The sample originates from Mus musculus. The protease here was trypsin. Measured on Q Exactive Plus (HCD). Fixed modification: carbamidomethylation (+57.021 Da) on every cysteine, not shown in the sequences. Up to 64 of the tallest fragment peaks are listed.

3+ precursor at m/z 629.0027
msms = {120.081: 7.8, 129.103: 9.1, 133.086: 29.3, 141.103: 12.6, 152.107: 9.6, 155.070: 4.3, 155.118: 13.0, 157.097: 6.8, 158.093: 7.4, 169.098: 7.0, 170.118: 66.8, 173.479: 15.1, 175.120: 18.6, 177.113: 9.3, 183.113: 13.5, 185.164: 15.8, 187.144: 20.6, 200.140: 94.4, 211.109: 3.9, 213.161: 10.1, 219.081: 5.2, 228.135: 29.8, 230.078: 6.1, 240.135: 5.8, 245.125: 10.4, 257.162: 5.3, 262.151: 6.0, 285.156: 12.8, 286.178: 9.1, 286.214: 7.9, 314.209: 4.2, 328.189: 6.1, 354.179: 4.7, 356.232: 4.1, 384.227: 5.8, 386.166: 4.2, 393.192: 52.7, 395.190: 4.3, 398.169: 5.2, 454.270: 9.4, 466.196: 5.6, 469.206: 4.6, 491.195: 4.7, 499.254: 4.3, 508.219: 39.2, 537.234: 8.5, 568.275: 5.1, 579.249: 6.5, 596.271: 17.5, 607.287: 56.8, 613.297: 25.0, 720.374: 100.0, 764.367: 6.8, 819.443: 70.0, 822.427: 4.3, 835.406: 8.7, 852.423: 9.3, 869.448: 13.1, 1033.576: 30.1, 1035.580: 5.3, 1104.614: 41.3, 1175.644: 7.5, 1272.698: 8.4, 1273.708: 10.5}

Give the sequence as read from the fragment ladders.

Converting the precursor at m/z 629.0027 (3+) to neutral mass gives 1883.986 Da.

y ions read from the C-terminal end; the starting point is water plus a proton (19.018):
y1 175.120: +156.102 = R
y2 262.151: +87.031 = S
y3 393.192: +131.041 = M
y4 508.219: +115.027 = D
y5 607.287: +99.068 = V
y6 720.374: +113.087 = L/I
y7 819.443: +99.069 = V
y ion 1033.576: +214.133 = a gap that could be L/I + T
y ion 1104.614: +71.038 = A
y ion 1175.644: +71.030 = A
y ion 1272.698: +97.054 = P
What remains between the final y ion and the whole peptide (MH+)? 612.30 = residues left unassigned

b series, N-terminal end first, starting from the mass of a proton (1.007):
b2 228.135: +227.128 = a gap that could be A + R, or L/I + N, or Q + V
b3 285.156: +57.021 = G
b4 384.227: +99.071 = V
b5 499.254: +115.027 = D
b6 613.297: +114.043 = N
b ion 852.423: +239.126 = residues left unassigned

So far the sequence reads <gap 227.128>GVDNPAA<gap 214.133>VLVDMSR, with masses in place of the unread parts. L = Leu or Ile.

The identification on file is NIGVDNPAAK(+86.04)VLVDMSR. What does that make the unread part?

- NI: calculated 227.127, observed 227.128
- K(+86.04): calculated 214.132, observed 214.133
Total: 1883.977 Da calculated, 1883.986 Da from the precursor.

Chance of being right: 90%
Annotated peaks: {"175.120": "y1 +R", "262.151": "y2 +S", "393.192": "y3 +M", "508.219": "y4 +D", "607.287": "y5 +V", "720.374": "y6 +L", "819.443": "y7 +V", "1033.576": "y8 +K(+86.04)", "1104.614": "y9 +A", "1175.644": "y10 +A", "1272.698": "y11 +P", "228.135": "b2 +NI", "285.156": "b3 +G", "384.227": "b4 +V", "499.254": "b5 +D", "613.297": "b6 +N", "852.423": "b9 +PAA", "158.093": "y1-NH3", "245.125": "y2-NH3", "491.195": "y4-NH3", "211.109": "b2-NH3", "596.271": "b6-NH3", "764.367": "b8-NH3", "835.406": "b9-NH3", "200.140": "a2", "257.162": "a3", "356.232": "a4", "129.103": "int(GV-CO)", "141.103": "int(PA-CO)", "157.097": "int(GV)", "169.098": "int(PA)", "185.164": "int(VL-CO)", "213.161": "int(VL)", "219.081": "int(MS)", "230.078": "int(DN)", "240.135": "int(PAA)", "286.178": "int(AK(+86.04))", "286.214": "int(K(+86.04)V-CO)", "314.209": "int(K(+86.04)V)", "328.189": "int(LVD)", "354.179": "int(NPAA)", "386.166": "int(GVDN)", "398.169": "int(DNPA)", "454.270": "int(PAAK(+86.04))", "1273.708": "y11 isotope"}